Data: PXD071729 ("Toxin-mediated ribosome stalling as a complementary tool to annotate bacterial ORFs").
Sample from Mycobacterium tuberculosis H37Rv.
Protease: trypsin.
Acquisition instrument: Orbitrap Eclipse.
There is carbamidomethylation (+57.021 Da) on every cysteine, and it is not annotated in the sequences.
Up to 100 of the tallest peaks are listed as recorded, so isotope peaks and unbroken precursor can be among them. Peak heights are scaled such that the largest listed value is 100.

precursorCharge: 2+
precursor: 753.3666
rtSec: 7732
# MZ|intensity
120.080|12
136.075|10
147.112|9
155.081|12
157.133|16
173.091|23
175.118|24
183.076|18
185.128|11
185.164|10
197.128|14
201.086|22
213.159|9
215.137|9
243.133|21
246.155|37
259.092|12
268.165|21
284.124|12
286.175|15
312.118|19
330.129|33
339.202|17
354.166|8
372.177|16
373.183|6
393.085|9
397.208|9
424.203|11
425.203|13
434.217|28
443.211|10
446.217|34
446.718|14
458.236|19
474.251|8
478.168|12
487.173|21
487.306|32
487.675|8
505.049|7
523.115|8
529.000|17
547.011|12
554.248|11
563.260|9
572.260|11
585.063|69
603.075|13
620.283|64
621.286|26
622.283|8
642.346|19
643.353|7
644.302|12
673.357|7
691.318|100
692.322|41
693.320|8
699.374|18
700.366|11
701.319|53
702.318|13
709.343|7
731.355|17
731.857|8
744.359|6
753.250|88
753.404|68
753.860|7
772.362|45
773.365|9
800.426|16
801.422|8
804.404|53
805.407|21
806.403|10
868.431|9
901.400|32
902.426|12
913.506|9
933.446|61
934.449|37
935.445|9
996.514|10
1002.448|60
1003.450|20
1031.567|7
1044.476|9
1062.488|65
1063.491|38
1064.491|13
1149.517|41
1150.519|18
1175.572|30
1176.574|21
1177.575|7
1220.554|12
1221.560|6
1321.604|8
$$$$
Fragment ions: 175.118 y1, 246.155 y2, 458.236 y4, 644.302 y6, 701.319 y7, 772.362 y8, 901.400 y9, 1002.448 y10, 1149.517 y11, 1220.554 y12, 1321.604 y13, 185.128 b2, 286.175 b3, 709.343 y14-17(2+), 268.165 b3-18, 339.202 b4-18, 157.133 a2, 744.359 parent-18(2+), 284.124 internal GEP, 120.080 immonium F, 702.318 y7+i, 773.365 y8+i, 1003.450 y10+i, 1150.519 y11+i, 1221.560 y12+i
Best match: ALTAFTEAGGEPDAR [99%]
Mods: none
Precursor mass error: +1.9 ppm
Intensity explained: 25%
Bond coverage: 11 of 14
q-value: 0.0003
Protein match: Probable transcriptional regulatory protein (Rv1404, P71672)
Measured neutral mass: 1504.719 Da